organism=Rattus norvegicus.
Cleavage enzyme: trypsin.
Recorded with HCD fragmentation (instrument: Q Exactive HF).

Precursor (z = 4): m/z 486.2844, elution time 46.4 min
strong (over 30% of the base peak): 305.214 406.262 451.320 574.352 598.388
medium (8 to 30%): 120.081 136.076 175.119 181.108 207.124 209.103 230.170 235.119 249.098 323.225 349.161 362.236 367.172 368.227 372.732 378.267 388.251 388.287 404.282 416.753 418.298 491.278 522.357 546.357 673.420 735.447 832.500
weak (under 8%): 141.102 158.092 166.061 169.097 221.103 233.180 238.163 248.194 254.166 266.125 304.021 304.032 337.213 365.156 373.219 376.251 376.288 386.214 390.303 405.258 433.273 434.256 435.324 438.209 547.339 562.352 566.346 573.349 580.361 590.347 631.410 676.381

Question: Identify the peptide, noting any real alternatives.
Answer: [+304.2071]-TPAVTQHAPHFK[+304.2071]
Certainty: 99%
Lower-ranked matches: none

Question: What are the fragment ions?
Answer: 120.08 (imm F), 141.10 (int(PA-CO)), 169.10 (int(PA)), 181.11 (int(HA-CO)), 207.12 (int(PH-CO)), 209.10 (int(HA)), 235.12 (int(PH)), 266.13 (int(QH)), 305.21 (cleaved tag), 349.16 (int(TQH-H2O)), 367.17 (int(TQH)), 368.23 (y3++), 378.27 (a1), 406.26 (b1), 416.75 (y4++), 438.21 (int(TQHA)), 451.32 (y1), 546.36 (a3), 574.35 (b3), 598.39 (y2), 673.42 (b4), 676.38 (y9-NH3++), 735.45 (y3), 832.50 (y4)

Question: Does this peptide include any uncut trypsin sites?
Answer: Zero.

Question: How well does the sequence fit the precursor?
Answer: Taking 486.2843 as the calculated m/z, the error equals +0.2 ppm.